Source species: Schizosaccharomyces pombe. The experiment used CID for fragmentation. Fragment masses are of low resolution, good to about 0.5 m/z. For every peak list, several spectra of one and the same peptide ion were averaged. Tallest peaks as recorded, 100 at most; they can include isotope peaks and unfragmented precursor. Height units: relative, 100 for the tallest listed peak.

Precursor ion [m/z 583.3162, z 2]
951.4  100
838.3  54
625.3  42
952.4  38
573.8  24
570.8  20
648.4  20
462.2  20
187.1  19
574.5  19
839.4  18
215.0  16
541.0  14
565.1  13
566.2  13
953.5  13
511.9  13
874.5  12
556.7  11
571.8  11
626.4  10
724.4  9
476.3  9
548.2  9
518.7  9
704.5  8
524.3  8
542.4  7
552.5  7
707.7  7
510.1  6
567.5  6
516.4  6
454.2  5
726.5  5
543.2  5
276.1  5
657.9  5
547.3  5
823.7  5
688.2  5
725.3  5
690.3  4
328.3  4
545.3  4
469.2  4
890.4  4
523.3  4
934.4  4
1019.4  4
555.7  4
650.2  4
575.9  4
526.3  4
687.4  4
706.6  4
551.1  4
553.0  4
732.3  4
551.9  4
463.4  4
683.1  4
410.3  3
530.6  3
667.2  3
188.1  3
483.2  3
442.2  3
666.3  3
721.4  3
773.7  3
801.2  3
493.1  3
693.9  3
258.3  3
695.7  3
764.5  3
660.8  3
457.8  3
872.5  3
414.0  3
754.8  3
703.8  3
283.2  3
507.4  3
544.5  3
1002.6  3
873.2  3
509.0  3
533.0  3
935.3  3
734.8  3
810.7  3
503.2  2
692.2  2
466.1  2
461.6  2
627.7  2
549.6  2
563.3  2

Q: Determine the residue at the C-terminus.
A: Lysine (K)

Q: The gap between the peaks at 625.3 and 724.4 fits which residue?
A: A gap of 99.1 fits valine (V), residue mass 99.1.

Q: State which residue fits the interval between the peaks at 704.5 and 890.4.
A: Subtraction gives 185.9, which matches the residue mass of tryptophan (W) (186.1).

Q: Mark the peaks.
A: 276.1: y2 +EK, 462.2: y3 +W, 625.3: y4 +Y, 724.4: y5 +V, 838.3: y6 +N, 951.4: y7 +I, 476.3: y7++, 215.0: b2 +TL, 442.2: b4 +IN, 704.5: b6 +VY, 890.4: b7 +W, 1019.4: b8 +E, 934.4: y7-NH3, 523.3: b5-H2O, 187.1: a2, 574.5: parent-H2O++, 463.4: y3 isotope, 626.4: y4 isotope, 725.3: y5 isotope, 839.4: y6 isotope, 935.3: y7-NH3 isotope, 952.4: y7 isotope

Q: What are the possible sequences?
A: TLINVYWEK
Assignment confidence: 0.99